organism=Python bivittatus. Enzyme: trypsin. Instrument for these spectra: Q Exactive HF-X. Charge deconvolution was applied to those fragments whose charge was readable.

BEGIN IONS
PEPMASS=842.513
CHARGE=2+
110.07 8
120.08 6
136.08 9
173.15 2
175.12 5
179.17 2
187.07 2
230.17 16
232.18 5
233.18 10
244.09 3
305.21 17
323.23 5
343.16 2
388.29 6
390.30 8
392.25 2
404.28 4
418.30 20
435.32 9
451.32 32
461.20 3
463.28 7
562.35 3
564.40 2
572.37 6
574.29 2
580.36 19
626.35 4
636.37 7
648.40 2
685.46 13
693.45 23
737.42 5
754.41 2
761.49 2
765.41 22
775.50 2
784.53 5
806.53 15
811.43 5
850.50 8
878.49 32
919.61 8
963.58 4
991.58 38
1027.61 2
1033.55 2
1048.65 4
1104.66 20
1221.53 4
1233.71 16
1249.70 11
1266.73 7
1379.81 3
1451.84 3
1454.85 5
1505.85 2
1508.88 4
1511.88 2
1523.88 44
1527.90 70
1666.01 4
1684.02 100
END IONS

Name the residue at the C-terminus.
Lysine [K].

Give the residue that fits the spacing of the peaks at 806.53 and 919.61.
Gap of 113.08 observed, consistent with residue mass 113.08 for leucine or isoleucine (L/I).

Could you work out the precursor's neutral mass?
Taking the proton mass 1.00728 off the m/z and then multiplying by 2 gives 1683.011 Da.

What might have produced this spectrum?
(tmtpro)-LW(diox)ELLLEK(tmtpro) (confidence 90%)

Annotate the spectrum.
305.21 -> whole tag; 390.30 -> a1; 418.30 -> b1; 451.32 -> y1; 461.20 -> int. W(diox)EL; 562.35 -> y2-H2O; 574.29 -> int. W(diox)ELL; 580.36 -> y2; 636.37 -> b2; 693.45 -> y3; 737.42 -> a3; 765.41 -> b3; 806.53 -> y4; 850.50 -> a4; 878.49 -> b4; 919.61 -> y5; 963.58 -> a5; 991.58 -> b5; 1048.65 -> y6; 1104.66 -> b6; 1233.71 -> b7; 1249.70 -> y7-NH3; 1266.73 -> y7; 1684.02 -> prec